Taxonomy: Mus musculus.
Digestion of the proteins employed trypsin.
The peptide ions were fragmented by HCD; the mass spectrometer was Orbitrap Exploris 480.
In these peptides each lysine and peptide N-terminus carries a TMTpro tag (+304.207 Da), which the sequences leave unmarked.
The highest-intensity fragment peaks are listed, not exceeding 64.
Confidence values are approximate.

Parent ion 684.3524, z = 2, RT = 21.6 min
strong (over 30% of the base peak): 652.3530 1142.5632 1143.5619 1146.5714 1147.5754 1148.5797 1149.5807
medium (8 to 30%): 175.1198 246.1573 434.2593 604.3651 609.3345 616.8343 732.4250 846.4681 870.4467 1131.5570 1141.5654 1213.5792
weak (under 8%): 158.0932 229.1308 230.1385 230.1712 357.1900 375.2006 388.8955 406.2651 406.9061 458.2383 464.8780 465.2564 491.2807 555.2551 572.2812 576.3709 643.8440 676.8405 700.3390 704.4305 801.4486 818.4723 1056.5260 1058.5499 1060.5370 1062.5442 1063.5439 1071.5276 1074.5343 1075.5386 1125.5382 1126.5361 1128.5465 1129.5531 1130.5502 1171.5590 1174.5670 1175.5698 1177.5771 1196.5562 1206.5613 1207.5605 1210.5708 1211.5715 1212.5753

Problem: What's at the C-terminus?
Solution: Arginine, written R.

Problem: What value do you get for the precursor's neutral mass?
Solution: The expression (m/z − 1.00728) × 2 evaluates to 1366.690 Da.

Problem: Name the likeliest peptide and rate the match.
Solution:
1. EGLQNM(ox)EAR, very high

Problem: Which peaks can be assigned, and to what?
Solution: 158.0932: y1-17 | 175.1198: y1 | 229.1308: y2-17 | 246.1573: y2 | 357.1900: y3-18 | 375.2006: y3 | 406.2651: a1 | 434.2593: b1 | 458.2383: y4-64 | 491.2807: b2 | 572.2812: y5-64 | 576.3709: a3 | 604.3651: b3 | 652.3530: precursor-64(2+) | 700.3390: y6-64 | 704.4305: a4 | 732.4250: b4 | 818.4723: a5 | 846.4681: b5 | 870.4467: y8-64 | 1058.5499: b7-64 | 1175.5698: b8-18

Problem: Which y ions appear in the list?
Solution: y1, y2 and y3.

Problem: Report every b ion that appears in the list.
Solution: b1, b2, b3, b4 and b5.

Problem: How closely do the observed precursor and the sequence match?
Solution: m/z calculated: 684.3491. Resulting error: +4.9 ppm.